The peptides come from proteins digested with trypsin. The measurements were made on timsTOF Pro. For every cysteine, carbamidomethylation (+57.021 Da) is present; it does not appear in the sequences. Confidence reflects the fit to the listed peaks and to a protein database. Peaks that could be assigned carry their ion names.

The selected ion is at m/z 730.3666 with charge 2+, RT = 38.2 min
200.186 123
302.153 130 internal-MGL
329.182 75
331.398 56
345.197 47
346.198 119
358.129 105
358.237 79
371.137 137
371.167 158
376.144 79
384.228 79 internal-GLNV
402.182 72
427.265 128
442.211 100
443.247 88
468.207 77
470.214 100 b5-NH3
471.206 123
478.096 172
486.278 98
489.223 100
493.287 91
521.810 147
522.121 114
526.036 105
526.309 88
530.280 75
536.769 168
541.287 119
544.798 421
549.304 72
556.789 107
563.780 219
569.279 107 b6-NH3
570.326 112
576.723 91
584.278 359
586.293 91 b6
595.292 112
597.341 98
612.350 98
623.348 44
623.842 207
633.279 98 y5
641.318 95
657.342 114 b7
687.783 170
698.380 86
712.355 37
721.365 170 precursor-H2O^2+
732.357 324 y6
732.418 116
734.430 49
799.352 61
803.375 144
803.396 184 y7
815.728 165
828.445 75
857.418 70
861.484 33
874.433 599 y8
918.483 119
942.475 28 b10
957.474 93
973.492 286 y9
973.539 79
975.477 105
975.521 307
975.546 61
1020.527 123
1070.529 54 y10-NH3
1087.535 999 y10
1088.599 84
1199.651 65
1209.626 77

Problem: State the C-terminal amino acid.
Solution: It is arginine (R).

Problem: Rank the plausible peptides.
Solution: AMGLNVAAVDIDDR
Confidence: almost certain

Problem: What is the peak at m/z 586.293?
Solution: The peak at m/z 586.293 comes from b6, that is, the first 6 residues (AMGLNV), charge 1+.

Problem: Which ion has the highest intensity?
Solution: The peak at m/z 1087.535 is assigned to y10, which represents the last 10 residues (NVAAVDIDDR), charge 1+.

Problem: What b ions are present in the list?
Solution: b6, b7 and b10.